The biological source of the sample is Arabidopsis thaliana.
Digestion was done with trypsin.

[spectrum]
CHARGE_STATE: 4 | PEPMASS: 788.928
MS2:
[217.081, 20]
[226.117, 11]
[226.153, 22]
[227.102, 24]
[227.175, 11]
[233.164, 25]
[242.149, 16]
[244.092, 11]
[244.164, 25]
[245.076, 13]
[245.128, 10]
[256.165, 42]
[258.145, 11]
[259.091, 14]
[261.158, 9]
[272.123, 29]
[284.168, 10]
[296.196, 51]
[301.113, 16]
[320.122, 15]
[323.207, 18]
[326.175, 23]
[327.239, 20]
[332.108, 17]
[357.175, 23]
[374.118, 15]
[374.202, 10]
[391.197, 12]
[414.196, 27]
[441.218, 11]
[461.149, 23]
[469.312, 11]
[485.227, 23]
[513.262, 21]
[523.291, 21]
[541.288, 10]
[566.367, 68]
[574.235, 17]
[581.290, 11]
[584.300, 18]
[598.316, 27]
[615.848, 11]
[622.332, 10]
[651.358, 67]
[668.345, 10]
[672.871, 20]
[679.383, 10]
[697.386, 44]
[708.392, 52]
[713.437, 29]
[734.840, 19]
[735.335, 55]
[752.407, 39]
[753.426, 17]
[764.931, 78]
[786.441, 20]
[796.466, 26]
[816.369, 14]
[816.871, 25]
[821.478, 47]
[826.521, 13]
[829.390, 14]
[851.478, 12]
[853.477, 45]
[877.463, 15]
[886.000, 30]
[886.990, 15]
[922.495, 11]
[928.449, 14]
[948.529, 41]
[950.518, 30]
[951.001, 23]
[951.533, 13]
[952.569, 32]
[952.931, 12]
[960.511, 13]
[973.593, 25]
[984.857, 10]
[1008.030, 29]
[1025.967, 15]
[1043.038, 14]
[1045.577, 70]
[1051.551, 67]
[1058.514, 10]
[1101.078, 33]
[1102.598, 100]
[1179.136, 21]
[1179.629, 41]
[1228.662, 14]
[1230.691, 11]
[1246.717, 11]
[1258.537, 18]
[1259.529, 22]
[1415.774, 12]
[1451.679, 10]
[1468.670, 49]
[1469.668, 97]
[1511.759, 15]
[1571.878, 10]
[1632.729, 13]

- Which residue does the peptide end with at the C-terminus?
  Arginine, i.e. R.

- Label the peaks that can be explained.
  441.218 (y3), 651.358 (y5), 752.407 (y6), 851.478 (y7), 948.529 (y8), 1045.577 (y9), 523.291 (y9++), 1102.598 (y10), 1230.691 (y11), 615.848 (y11++), 672.871 (y12++), 1415.774 (y13), 708.392 (y13++), 764.931 (y14++), 821.478 (y15++), 886.000 (y16++), 950.518 (y17++), 1008.030 (y18++), 1051.551 (y19++), 1101.078 (y20++), 1179.136 (y22++), 1228.662 (y23++), 242.149 (b3), 357.175 (b4), 485.227 (b5), 598.316 (b6), 697.386 (b7), 796.466 (b8), 853.477 (b9), 1511.759 (b15), 1043.038 (y19-NH3++), 581.290 (b6-NH3), 679.383 (b7-H2O), 217.081 (int(DE-CO)), 227.175 (int(II)), 244.092 (int(DQ)), 245.076 (int(DE)), 256.165 (int(VVG)), 259.091 (int(EE)), 301.113 (int(GDQ)), 332.108 (int(SDE)), 374.118 (int(DEE)), 414.196 (int(LGDQ)), 461.149 (int(SDEE)), 1179.629 (y22++ iso1)

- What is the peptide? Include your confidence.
  ALGDQLVVGVVSDEEIIANKGPPVTPLHER [very high, 99%]

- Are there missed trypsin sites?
  Cleavage did not occur after K20; the total is 1.

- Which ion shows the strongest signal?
  The peak at m/z 1102.598 is the ion y10, which here means the last 10 residues (GPPVTPLHER), charge 1+.

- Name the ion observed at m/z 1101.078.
  The signal at m/z 1101.078 is annotated y20++: the last 20 residues (VSDEEIIANKGPPVTPLHER), charge 2+.

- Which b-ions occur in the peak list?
  b3, b4, b5, b6, b7, b8, b9 and b15.